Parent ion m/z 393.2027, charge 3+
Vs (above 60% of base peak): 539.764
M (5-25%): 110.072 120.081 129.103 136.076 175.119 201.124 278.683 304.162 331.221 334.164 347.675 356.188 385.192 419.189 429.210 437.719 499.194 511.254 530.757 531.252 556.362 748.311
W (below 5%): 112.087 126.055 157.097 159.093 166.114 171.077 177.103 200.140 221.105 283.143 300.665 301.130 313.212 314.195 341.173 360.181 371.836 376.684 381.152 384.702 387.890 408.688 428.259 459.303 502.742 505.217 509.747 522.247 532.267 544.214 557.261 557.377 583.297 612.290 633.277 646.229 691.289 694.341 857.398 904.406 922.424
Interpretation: VGFYHQDRR
Estimated confidence: very high
Modifications: none | Elemental formula: C52H76N18O14 | Calculated monoisotopic mass: 1176.5788 Da | Mass error: +6.3 ppm | Bonds covered: 6 of 8
Peaks accounted for: 110.072 is immonium H, 112.087 is immonium R-17, 120.081 is immonium F, 129.103 is a2, 136.076 is immonium Y, 157.097 is b2, 166.114 is y2^2, 175.119 is y1, 301.130 is internal YH, 304.162 is b3, 313.212 is y2-18, 314.195 is y2-17, 331.221 is y2, 341.173 is y7^3, 347.675 is y5-17^2, 356.188 is y5^2, 360.181 is y8^3, 381.152 is internal HQD, 437.719 is y6^2, 502.742 is y7-17^2, 505.217 is internal GFYH, 511.254 is y7^2, 530.757 is y8-18^2, 531.252 is y8-17^2, 539.764 is y8^2, 544.214 is internal YHQD, 694.341 is y5-17, 857.398 is y6-17

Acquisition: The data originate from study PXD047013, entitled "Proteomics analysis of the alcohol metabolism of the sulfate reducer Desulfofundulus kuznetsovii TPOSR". The biological source of the sample is Desulfofundulus sp. TPOSR. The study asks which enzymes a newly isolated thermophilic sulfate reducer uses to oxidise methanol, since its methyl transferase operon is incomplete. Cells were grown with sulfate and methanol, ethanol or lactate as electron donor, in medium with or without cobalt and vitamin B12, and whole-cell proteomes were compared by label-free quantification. Recorded for this sample: strain: TPOSR (DSM 110707); genome: GCF_011393055.1; material: cells; treatment: lactate (20 mM) as electron donor; time: mid-exponential phase. Proteolysis: trypsin. Peptides were fragmented with HCD and the spectra were recorded on Orbitrap Exploris 480.